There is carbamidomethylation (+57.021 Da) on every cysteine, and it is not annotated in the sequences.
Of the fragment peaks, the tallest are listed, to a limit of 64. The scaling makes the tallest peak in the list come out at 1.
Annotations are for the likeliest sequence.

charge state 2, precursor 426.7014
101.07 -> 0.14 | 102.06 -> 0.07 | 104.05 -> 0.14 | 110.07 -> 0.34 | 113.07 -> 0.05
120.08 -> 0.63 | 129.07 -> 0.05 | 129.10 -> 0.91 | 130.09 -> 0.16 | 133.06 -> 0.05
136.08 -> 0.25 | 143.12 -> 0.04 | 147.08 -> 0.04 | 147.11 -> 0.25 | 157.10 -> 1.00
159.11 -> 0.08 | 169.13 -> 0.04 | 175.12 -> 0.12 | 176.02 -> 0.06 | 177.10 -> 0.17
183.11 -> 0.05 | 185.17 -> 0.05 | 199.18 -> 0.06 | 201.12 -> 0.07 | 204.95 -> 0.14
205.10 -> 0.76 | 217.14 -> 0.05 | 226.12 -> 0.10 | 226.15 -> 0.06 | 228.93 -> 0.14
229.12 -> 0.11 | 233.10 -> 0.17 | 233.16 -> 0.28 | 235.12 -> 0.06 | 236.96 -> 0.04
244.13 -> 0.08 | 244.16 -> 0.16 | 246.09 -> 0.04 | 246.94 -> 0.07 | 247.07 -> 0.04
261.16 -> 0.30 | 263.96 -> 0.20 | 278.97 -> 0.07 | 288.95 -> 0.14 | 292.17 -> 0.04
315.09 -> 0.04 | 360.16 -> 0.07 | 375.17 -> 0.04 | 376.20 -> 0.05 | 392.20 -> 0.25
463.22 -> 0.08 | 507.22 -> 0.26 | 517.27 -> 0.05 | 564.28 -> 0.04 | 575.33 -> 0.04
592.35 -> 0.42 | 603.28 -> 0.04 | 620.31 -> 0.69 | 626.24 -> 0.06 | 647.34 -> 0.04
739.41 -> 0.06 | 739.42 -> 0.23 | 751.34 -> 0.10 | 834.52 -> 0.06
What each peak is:
147.11 → y1 +K
261.16 → y2 +N
392.20 → y3 +M
507.22 → y4 +D
620.31 → y5 +L
751.34 → y6 +M
233.10 → b2 +TM
129.10 → y1-H2O
130.09 → y1-NH3
244.13 → y2-NH3
375.17 → y3-NH3
603.28 → y5-NH3
205.10 → a2
360.16 → internal-MLD
104.05 → immonium M
Sequence: TMLDMNK
Estimated confidence: 0.99
Chemical formula: C34H61N9O12S2; Share of listed intensity explained: 40%; Backbone bonds with an ion: 6 of 6; Residues the ladder does not order: none

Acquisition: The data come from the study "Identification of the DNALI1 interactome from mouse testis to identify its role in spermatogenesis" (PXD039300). Taxonomy: Mus musculus. Sample details: material: testis; genotype: wild type; treatment: anti-DNALI1 immunoprecipitation; extract: anti-DNALI1 immunoprecipitate; method: Orbitrap Fusion HCD DDA. Digest: trypsin. Charge deconvolution was applied to those fragments whose charge was readable.